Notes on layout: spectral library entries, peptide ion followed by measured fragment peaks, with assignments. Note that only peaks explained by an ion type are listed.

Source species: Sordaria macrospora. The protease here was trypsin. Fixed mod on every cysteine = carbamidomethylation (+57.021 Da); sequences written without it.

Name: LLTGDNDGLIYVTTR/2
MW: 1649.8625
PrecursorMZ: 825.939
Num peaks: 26
136.075 8 Imm-Y
159.076 5 TG internal
175.119 13 y1
199.180 79 a2
215.139 9 LT internal
227.175 48 b2
274.103 10 TGD internal
276.165 9 y2
328.221 9 b3
377.214 53 y3
476.282 39 y4
639.346 100 y5
752.429 73 y6
769.341 12 b8-NH3
817.432 13 precursor-NH3^2
865.521 20 y7
882.431 6 b9-NH3
922.534 66 y8
1037.568 18 y9
1151.608 34 y10
1152.611 34 y10+i
1266.623 15 y11
1267.626 18 y11+i
1323.665 22 y12
1407.696 5 y13-NH3
1424.698 18 y13
Est. probability: 99%